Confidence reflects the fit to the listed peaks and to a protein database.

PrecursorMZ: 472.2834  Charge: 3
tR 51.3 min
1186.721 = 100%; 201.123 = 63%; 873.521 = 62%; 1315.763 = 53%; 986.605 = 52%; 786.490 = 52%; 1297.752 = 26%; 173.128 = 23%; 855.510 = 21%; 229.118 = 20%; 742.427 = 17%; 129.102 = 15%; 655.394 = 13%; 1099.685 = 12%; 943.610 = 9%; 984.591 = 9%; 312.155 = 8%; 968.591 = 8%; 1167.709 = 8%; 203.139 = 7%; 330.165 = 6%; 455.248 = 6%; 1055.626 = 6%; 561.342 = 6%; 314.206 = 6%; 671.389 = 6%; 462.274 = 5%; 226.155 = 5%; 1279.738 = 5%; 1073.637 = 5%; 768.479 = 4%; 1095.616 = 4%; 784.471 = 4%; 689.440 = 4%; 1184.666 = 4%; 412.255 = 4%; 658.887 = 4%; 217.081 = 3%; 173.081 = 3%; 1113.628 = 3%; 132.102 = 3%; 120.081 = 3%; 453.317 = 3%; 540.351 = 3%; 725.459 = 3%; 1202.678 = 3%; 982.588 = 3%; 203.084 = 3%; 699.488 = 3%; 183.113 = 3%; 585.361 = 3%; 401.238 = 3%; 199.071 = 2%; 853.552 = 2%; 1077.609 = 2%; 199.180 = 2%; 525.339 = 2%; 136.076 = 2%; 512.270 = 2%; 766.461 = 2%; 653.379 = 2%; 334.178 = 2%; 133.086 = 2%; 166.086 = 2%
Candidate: VESIISPKVKMAL
P(correct): 0.99
Modified residues: none
Theoretical neutral mass: 1413.8265 Da
Precursor error: +1.3 ppm
Bonds covered: 12 of 12
Protein: Double-strand-break repair protein rad21 homolog (RAD21, O60216)
Measured neutral mass: 1413.828 Da
Peak assignments: 132.102 y1 | 203.139 y2 | 334.178 y3 | 462.274 y4 | 561.342 y5 | 689.440 y6 | 786.490 y7 | 873.521 y8 | 986.605 y9 | 1099.685 y10 | 1186.721 y11 | 1315.763 y12 | 229.118 b2 | 855.510 y8-H2O | 968.591 y9-H2O | 1297.752 y12-H2O | 201.123 a2 | 199.071 int ES-H2O | 203.084 int MA | 217.081 int ES | 226.155 int PK | 312.155 int ESI-H2O | 314.206 int SII | 330.165 int ESI | 401.238 int SIIS | 412.255 int SPKV | 453.317 int PKVK | 655.394 int PKVKMA

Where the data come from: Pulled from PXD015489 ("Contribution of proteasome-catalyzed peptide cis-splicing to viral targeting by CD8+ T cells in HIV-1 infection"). Taxonomy: Homo sapiens. The peptides were measured without protease digestion. Run on Orbitrap Fusion Lumos.